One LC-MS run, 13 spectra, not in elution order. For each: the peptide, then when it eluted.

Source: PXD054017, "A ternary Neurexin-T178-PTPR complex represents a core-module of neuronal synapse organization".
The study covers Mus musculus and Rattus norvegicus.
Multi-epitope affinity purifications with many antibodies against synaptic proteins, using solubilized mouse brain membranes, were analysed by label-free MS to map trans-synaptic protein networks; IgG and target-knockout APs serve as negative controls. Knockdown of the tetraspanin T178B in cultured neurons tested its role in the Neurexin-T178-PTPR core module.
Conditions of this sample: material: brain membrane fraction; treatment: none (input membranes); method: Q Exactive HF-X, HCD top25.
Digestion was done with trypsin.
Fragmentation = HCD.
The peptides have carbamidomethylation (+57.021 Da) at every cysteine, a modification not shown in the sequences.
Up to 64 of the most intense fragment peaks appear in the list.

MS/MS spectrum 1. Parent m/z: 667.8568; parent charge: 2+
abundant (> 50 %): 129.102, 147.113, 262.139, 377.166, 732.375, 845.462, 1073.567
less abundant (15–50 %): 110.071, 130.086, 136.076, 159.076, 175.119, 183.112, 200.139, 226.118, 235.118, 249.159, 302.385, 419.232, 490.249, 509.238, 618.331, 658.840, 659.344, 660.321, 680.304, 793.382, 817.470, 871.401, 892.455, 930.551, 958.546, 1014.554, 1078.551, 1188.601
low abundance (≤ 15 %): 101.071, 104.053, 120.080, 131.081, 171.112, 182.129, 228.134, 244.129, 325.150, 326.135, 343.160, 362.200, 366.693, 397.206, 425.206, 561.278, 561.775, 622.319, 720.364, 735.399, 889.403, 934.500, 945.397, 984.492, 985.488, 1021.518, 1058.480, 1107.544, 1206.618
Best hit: RVYAQNLIDDK
Confidence in the match: 98%
Identified fragments:
m/z 262.139: y2
m/z 1073.567: b9
m/z 129.102: y1-18
m/z 147.113: y1
m/z 732.375: b6
m/z 845.462: b7
m/z 377.166: y3
m/z 659.344: parent-17^2+
m/z 130.086: y1-17
m/z 1188.601: b10
m/z 958.546: b8
m/z 200.139: int. NL-28
m/z 930.551: a8
m/z 136.076: imm Y
m/z 817.470: a7
m/z 490.249: y4
m/z 618.331: b5
m/z 228.134: int. NL
m/z 101.071: imm Q
m/z 244.129: y2-18
m/z 366.693: b6^2+
tR = 55.0 min

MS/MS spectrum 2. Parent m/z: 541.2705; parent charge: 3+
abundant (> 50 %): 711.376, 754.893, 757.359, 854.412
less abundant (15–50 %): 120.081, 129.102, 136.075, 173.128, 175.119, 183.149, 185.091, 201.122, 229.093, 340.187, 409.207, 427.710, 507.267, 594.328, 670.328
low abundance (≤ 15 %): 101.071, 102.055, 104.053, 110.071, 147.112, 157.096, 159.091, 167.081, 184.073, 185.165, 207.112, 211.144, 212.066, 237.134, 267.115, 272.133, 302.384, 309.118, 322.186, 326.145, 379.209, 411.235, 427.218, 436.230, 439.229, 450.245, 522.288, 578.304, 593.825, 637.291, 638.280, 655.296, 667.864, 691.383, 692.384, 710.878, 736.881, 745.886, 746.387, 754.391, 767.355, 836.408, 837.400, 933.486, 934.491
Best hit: NNPIESIPSYAFNR
Confidence in the match: 99%
Identified fragments:
m/z 854.412: y7
m/z 757.359: y6
m/z 120.081: imm F
m/z 136.075: imm Y
m/z 670.328: y5
m/z 175.119: y1
m/z 507.267: y4
m/z 427.710: y7^2+
m/z 183.149: int. PI-28
m/z 340.187: int. PIE
m/z 185.091: int. PS
m/z 229.093: b2
m/z 173.128: int. SI-28
m/z 201.122: int. SI
m/z 436.230: y3
m/z 836.408: y7-18
m/z 211.144: int. PI
m/z 427.218: int. PIES
m/z 157.096: int. PS-28
m/z 837.400: y7-18 13C
m/z 637.291: b6-18
m/z 212.066: b2-17
m/z 411.235: a4
m/z 102.055: imm E
m/z 439.229: b4
m/z 638.280: b6-17
m/z 272.133: y2-17
m/z 309.118: b3-17
m/z 655.296: b6
m/z 167.081: int. PS-18
m/z 326.145: b3
tR = 101.1 min

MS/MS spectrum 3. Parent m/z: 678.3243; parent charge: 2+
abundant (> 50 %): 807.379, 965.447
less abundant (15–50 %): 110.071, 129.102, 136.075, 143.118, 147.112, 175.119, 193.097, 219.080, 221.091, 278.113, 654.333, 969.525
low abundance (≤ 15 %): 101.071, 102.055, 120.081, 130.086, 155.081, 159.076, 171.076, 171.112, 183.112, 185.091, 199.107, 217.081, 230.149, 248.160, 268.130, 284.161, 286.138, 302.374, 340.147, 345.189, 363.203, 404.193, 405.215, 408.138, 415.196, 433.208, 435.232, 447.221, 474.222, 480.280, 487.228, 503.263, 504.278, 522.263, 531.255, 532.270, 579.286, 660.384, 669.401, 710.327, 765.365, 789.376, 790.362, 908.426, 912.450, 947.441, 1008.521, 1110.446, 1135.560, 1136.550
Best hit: GYGIGTPMGSPYR
Confidence in the match: 99%
Identified fragments:
m/z 807.379: y7
m/z 965.447: y9
m/z 278.113: b3
m/z 193.097: a2
m/z 143.118: int. GI-28
m/z 221.091: b2
m/z 136.075: imm Y
m/z 175.119: y1
m/z 531.255: b6-18
m/z 404.193: y7^2+
m/z 579.286: y5
m/z 947.441: y9-18
m/z 474.222: y9-18^2+
m/z 522.263: y4
m/z 908.426: y8
m/z 1135.560: y11
m/z 435.232: y3
m/z 171.112: int. GI
m/z 710.327: y6
m/z 1136.550: y11 13C
m/z 789.376: y7-18
m/z 199.107: int. TP
m/z 185.091: int. SP
m/z 159.076: int. GT
tR = 74.5 min

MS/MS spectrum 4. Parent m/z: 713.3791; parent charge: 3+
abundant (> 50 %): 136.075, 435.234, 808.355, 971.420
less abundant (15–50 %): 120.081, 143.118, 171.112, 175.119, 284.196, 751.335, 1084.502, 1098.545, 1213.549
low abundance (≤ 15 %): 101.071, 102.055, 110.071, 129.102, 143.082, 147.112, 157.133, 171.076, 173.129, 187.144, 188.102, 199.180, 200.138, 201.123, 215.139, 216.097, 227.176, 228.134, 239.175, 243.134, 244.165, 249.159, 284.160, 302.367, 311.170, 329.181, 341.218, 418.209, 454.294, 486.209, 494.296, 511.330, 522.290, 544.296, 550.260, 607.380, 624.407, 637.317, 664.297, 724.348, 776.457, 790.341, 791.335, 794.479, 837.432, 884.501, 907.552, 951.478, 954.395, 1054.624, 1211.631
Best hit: AVLLNLSTIELYGSNDPYR
Confidence in the match: 99%
Identified fragments:
m/z 808.355: y7
m/z 435.234: y3
m/z 136.075: imm Y
m/z 971.420: y8
m/z 171.112: b2
m/z 143.118: a2
m/z 284.196: b3
m/z 751.335: y6
m/z 1084.502: y9
m/z 175.119: y1
m/z 1213.549: y10
m/z 102.055: imm E
m/z 624.407: b6
m/z 228.134: int. LN
m/z 341.218: int. LLN
m/z 664.297: y5
m/z 215.139: int. TI
m/z 243.134: int. IE
m/z 200.138: int. LN-28
m/z 794.479: b8-18
m/z 486.209: y8^2+
m/z 187.144: int. TI-28
m/z 199.180: int. LL-28
m/z 418.209: y3-17
m/z 607.380: b6-17
m/z 550.260: y4
m/z 173.129: int. LS-28
m/z 791.335: y7-17
m/z 907.552: b9-18
m/z 790.341: y7-18
m/z 954.395: y8-17
m/z 227.176: int. LL
m/z 201.123: int. LS
m/z 494.296: b5-17
m/z 454.294: int. LLNL
tR = 128.6 min

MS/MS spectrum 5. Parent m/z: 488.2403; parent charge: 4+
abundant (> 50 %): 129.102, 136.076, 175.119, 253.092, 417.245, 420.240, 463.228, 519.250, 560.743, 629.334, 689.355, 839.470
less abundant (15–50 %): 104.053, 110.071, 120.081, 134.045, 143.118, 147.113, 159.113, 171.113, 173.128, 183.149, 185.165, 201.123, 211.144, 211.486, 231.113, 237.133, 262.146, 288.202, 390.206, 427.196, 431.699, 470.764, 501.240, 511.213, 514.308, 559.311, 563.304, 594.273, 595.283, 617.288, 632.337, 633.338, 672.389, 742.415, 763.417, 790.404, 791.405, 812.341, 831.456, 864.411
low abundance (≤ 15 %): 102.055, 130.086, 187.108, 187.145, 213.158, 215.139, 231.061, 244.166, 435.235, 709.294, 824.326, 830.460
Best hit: DHPLMDDSVTPIDNRPK
Confidence in the match: 99%
Identified fragments:
m/z 420.240: y7^2+
m/z 129.102: y1-18
m/z 253.092: b2
m/z 629.334: y5
m/z 839.470: y7
m/z 463.228: b4
m/z 470.764: y8^2+
m/z 110.071: imm H
m/z 514.308: y4
m/z 104.053: imm M
m/z 742.415: y6
m/z 147.113: y1
m/z 594.273: b5
m/z 244.166: y2
m/z 435.235: a4
m/z 824.326: b7
m/z 130.086: y1-17
m/z 709.294: b6
tR = 63.1 min

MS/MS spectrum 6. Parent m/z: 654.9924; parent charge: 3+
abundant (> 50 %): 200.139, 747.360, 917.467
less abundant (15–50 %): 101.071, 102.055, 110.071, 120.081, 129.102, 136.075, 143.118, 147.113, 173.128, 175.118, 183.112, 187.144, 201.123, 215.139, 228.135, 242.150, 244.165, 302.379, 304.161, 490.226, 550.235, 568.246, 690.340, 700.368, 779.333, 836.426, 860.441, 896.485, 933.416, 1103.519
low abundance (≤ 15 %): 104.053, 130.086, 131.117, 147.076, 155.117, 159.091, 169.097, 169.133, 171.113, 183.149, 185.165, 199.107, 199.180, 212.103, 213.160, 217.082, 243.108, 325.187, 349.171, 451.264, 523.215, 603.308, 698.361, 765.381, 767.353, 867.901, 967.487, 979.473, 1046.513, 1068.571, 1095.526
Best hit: GGGGPGGGAPGGPGLGLGSLGEER
Confidence in the match: 99%
Identified fragments:
m/z 747.360: y7
m/z 917.467: y9
m/z 175.118: y1
m/z 933.416: b14
m/z 490.226: y4
m/z 228.135: int. GLG
m/z 550.235: b9-18
m/z 860.441: y8
m/z 102.055: imm E
m/z 690.340: y6
m/z 1103.519: b16
m/z 304.161: y2
m/z 568.246: b9
m/z 603.308: y5
m/z 325.187: int. GPGL
m/z 212.103: int. GGP
m/z 243.108: int. GGGA
m/z 698.361: y15^2+
tR = 85.8 min

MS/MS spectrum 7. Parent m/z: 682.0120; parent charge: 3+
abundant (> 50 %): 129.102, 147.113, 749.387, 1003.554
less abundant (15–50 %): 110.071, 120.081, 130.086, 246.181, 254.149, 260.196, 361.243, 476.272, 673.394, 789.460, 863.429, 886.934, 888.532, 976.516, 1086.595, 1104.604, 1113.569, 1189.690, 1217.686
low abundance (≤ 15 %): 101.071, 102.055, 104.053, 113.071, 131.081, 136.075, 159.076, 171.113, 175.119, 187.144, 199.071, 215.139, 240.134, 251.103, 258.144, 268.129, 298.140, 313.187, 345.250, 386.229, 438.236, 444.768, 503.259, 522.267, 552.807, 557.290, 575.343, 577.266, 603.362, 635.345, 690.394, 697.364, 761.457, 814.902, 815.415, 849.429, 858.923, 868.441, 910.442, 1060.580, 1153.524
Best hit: GTLGSMPSTVHIGQSMDVVK
Confidence in the match: 99%
Identified fragments:
m/z 147.113: y1
m/z 749.387: y14^2+
m/z 129.102: y1-18
m/z 130.086: y1-17
m/z 863.429: y8
m/z 886.934: y17^2+
m/z 254.149: b3-18
m/z 1113.569: y10
m/z 110.071: imm H
m/z 246.181: y2
m/z 976.516: y9
m/z 104.053: imm M
m/z 159.076: b2
m/z 258.144: int. LGS
m/z 101.071: imm Q
m/z 814.902: y15^2+
m/z 131.081: a2
m/z 635.345: int. PSTVHI
m/z 522.267: int. PSTVH
m/z 345.250: y3
m/z 557.290: y10^2+
m/z 849.429: y16-18^2+
m/z 240.134: int. LGS-18
m/z 815.415: y15^2+ 13C
Likely co-fragmented peptide: RLGYISVVDTLK [z=2] - y2 260.196, y3 361.243, y4 476.272, y5 575.343, b5 603.362, b6 690.394, b7 789.460, b8 888.532, b9 1003.554, b10 1104.604, b11 1217.686
tR = 89.3 min

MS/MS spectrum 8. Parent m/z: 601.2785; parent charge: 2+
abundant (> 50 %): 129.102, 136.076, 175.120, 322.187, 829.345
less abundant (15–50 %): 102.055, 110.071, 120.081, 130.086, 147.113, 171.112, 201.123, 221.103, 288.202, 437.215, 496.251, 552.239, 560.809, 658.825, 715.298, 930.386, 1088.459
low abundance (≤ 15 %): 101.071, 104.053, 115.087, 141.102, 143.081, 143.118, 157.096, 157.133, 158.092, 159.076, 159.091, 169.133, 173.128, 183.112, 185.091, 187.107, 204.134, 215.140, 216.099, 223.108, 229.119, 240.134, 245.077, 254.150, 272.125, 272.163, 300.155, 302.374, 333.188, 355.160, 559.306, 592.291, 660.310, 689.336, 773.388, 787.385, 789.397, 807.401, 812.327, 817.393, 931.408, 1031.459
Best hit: LGTTNYDDFR
Confidence in the match: 99%
Identified fragments:
m/z 322.187: y2
m/z 136.076: imm Y
m/z 175.120: y1
m/z 829.345: y6
m/z 930.386: y7
m/z 715.298: y5
m/z 1088.459: y9
m/z 171.112: b2
m/z 552.239: y4
m/z 120.081: imm F
m/z 437.215: y3
m/z 143.118: a2
m/z 159.076: int. GT
m/z 1031.459: y8
m/z 812.327: y6-17
m/z 272.163: b3
m/z 158.092: y1-17
m/z 216.099: int. TN
m/z 254.150: b3-18
tR = 61.7 min

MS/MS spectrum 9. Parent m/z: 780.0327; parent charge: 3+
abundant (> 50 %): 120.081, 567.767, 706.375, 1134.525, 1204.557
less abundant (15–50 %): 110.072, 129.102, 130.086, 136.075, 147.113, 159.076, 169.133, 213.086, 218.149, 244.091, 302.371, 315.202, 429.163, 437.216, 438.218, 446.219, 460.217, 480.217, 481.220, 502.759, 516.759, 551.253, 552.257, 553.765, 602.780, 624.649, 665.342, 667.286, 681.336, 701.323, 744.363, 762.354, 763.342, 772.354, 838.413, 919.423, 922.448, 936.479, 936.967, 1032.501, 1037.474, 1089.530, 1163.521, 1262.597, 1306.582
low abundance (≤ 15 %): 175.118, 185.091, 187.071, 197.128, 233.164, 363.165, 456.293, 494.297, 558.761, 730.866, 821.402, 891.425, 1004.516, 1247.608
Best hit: GRKDEDAFLGDPDTDPDSFLK
Confidence in the match: 99%
Identified fragments:
m/z 1134.525: y10
m/z 706.375: y6
m/z 120.081: imm F
m/z 567.767: y10^2+
m/z 1204.557: b11
m/z 919.423: b8
m/z 602.780: b11^2+
m/z 922.448: y8
m/z 129.102: y1-18
m/z 1306.582: y12
m/z 147.113: y1
m/z 460.217: b8^2+
m/z 1037.474: y9
m/z 213.086: int. DP
m/z 701.323: b6
m/z 429.163: int. DPDT
m/z 772.354: b7
m/z 744.363: a7
m/z 1032.501: b9
m/z 130.086: y1-17
m/z 516.759: b9^2+
m/z 1089.530: b10
m/z 891.425: a8
m/z 185.091: int. DP-28
m/z 821.402: y7
m/z 494.297: y4
m/z 558.761: y10-18^2+
m/z 1004.516: a9
Likely co-fragmented peptide: DAGFLSYKDHLPVSQVVVGDTDRQGSEAK [z=4] - b2 187.071, y2 218.149, b3 244.091, y11 1163.521, b11 1247.608, y12 1262.597
tR = 97.0 min

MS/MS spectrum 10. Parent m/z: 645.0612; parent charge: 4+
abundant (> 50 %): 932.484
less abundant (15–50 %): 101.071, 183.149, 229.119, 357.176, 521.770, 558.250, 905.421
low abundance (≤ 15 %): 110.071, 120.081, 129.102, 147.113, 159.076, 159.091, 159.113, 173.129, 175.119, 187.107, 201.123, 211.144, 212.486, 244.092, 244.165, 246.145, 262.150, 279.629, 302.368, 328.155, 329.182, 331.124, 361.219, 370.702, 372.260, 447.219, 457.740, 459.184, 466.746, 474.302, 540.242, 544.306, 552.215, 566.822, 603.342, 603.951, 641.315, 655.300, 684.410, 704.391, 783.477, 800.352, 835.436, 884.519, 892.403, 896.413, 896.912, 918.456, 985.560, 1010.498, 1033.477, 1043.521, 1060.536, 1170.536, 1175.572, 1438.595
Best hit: VSGGEQPIPLWNEHDGTTDGDKPK
Confidence in the match: 99%
Identified fragments:
m/z 905.421: y16^2+
m/z 101.071: imm Q
m/z 558.250: b6
m/z 244.165: y2
m/z 244.092: int. GGE
m/z 800.352: y14^2+
m/z 129.102: y1-18
m/z 896.912: y16-17^2+
m/z 544.306: y5
m/z 655.300: b7
m/z 896.413: y16-18^2+
m/z 187.107: b2
m/z 918.456: y9
m/z 331.124: int. SGGE
m/z 540.242: b6-18
m/z 147.113: y1
m/z 372.260: y3
m/z 603.951: y16^3+
m/z 159.113: a2
m/z 1033.477: y10
m/z 1170.536: y11
m/z 110.071: imm H
m/z 1010.498: y18^2+
m/z 159.091: imm W
Likely co-fragmented peptide: SAFTTVLTVSHK [z=2] - b2 159.076, y6 684.410, y7 783.477, y8 884.519, y9 985.560
tR = 73.4 min

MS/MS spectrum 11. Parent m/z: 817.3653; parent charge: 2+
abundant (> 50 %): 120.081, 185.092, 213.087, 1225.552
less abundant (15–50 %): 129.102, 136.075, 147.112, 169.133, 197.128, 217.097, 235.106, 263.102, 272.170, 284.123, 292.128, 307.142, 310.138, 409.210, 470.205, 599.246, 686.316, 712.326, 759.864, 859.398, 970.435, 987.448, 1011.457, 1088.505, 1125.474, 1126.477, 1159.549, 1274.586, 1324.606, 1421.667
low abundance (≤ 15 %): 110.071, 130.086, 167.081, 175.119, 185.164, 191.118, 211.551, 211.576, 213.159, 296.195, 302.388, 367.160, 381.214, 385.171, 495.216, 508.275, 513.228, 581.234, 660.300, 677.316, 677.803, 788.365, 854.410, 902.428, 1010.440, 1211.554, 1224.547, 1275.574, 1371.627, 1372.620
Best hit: FDPDATQFIEYCK
Confidence in the match: 99%
Identified fragments:
m/z 120.081: imm F
m/z 284.123: int. PDA
m/z 470.205: y3
m/z 859.398: y6
m/z 599.246: y4
m/z 307.142: y2
m/z 1088.505: y8
m/z 686.316: y11^2+
m/z 129.102: y1-18
m/z 712.326: y5
m/z 235.106: a2
m/z 136.075: imm Y
m/z 987.448: y7
m/z 1159.549: y9
m/z 263.102: b2
m/z 147.112: y1
m/z 970.435: y7-17
m/z 385.171: int. PDAT
m/z 660.300: int. PDATQF
m/z 1372.620: y11 13C
m/z 1371.627: y11
m/z 130.086: y1-17
m/z 513.228: int. PDATQ
m/z 677.803: y11-17^2+
m/z 581.234: y4-18
m/z 677.316: y11-18^2+
Likely co-fragmented peptide: DPPVVDCTCFGLPR [z=2] - y1 175.119, b2 213.087, y2 272.170, b3 310.138, b4 409.210, b5 508.275, y8 1010.440, y9 1125.474, y10 1224.547
tR = 96.7 min

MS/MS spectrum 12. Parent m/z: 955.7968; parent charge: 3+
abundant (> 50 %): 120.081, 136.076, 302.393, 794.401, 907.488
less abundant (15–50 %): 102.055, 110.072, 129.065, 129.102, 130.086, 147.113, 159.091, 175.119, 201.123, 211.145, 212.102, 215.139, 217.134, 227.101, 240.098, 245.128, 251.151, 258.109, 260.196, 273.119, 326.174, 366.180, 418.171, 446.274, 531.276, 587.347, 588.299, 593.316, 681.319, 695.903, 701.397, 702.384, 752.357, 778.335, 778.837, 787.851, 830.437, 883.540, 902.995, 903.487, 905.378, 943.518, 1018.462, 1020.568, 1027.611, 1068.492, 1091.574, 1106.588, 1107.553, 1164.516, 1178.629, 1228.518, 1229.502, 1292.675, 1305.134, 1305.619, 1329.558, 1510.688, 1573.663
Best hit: HLDLSDLILTGNPFTCSCDIM[+15.9949]WLK
Confidence in the match: 99%
Identified fragments:
m/z 907.488: b8
m/z 794.401: b7
m/z 120.081: imm F
m/z 147.113: y1
m/z 1020.568: b9
m/z 110.072: imm H
m/z 681.319: b6
m/z 129.102: y1-18
m/z 217.134: int. PF-28
m/z 1068.492: y8
m/z 1292.675: b12
m/z 215.139: int. LT
m/z 245.128: int. PF
m/z 130.086: y1-17
m/z 446.274: y3
m/z 1329.558: y10
m/z 260.196: y2
m/z 251.151: b2
m/z 778.837: y12-17^2+
m/z 1229.502: y9 13C
m/z 1228.518: y9
m/z 593.316: y4
m/z 212.102: int. NP
m/z 201.123: int. LS
m/z 366.180: b3
m/z 1573.663: y12
m/z 273.119: int. TGN
m/z 1164.516: y9-64
m/z 778.335: y12-18^2+
m/z 159.091: imm W
m/z 1178.629: b11
tR = 141.3 min

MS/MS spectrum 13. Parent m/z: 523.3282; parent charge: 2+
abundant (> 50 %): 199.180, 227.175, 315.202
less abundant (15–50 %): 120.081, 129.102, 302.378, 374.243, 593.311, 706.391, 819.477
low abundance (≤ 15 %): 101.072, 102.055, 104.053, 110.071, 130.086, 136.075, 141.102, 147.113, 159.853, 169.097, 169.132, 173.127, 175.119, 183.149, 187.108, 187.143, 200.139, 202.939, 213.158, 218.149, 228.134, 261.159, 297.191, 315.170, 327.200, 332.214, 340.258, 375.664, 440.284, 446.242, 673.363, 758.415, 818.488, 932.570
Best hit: LLLIFMPAK
Confidence in the match: 99%
Identified fragments:
m/z 199.180: a2
m/z 315.202: y3
m/z 227.175: b2
m/z 819.477: y7
m/z 593.311: y5
m/z 706.391: y6
m/z 120.081: imm F
m/z 374.243: int. LIF
m/z 129.102: y1-18
m/z 147.113: y1
m/z 446.242: y4
m/z 340.258: b3
m/z 169.097: int. PA
m/z 932.570: y8
m/z 218.149: y2
m/z 261.159: int. IF
m/z 104.053: imm M
m/z 130.086: y1-17
m/z 200.139: y2-18
m/z 141.102: int. PA-28
m/z 297.191: y3-18
tR = 122.9 min